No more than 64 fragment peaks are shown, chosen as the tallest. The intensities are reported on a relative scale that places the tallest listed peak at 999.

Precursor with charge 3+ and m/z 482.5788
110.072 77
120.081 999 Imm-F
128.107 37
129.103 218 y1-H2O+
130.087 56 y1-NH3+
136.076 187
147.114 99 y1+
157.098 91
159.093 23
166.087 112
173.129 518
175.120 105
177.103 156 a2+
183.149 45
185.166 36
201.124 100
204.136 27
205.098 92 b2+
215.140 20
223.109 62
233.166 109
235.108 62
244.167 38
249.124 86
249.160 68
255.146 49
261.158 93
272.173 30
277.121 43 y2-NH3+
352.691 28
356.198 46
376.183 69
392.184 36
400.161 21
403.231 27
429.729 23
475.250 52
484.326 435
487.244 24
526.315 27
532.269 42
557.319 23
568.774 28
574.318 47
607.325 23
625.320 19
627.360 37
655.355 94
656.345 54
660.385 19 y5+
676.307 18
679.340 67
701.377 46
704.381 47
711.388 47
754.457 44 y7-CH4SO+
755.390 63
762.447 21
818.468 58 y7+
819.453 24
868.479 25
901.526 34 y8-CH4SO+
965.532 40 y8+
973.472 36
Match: FGFEFGTLRPM[Oxidation]K
Certainty: 90%
Calculated monoisotopic mass: 1444.7173 Da
Precursor mass error: -1.9 ppm
Bond coverage: 5 of 11
Residues the ladder does not order: F1-G2, F3-E4, G6-T7, L8-M11
Probably mixed in: RAQLGEIFELDR (3+), giving y1+ 175.12, y3+ 403.23, b5+ 526.32, b6+ 655.36, y5+ 679.34

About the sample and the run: The digestion used trypsin. Fragmentation | HCD.